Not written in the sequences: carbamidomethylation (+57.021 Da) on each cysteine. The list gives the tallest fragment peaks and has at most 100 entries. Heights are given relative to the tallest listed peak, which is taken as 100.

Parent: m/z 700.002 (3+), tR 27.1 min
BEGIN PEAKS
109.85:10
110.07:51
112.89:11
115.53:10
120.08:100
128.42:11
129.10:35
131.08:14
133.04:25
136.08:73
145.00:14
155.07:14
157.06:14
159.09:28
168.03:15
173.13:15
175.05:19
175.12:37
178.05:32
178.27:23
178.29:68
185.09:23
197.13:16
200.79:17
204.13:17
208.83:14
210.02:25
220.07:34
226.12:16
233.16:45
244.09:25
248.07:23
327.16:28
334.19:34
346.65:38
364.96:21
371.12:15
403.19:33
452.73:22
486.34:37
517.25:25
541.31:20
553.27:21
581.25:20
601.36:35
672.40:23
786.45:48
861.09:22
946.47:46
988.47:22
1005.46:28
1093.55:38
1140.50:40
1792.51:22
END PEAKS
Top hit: CSPVHPQQAFCNADVVIR, probability 99%
Chemical formula: C89H140N28O27S2; Calculated mass: 2096.9884 Da; Bonds covered: 9 of 17; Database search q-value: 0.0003; Precursor neutral mass: 2096.984 Da
Identified fragments: 175.12 = y1 +R | 486.34 = y4 +VVI | 601.36 = y5 +D | 672.40 = y6 +A | 786.45 = y7 +N | 946.47 = y8 +C | 1093.55 = y9 +F | 248.07 = b2 +CS | 581.25 = b5 +PVH | 1005.46 = b9 | 133.04 = a1 | 220.07 = a2 | 334.19 = int(PVH) | 110.07 = imm H | 120.08 = imm F

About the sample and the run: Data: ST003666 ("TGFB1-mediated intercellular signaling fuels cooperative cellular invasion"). Sample: Homo sapiens. The sample: material: conditioned medium; strain: follower subpopulation. The protease here was trypsin. Recorded with HCD fragmentation (instrument: Thermo Orbitrap Fusion Lumos Tribrid).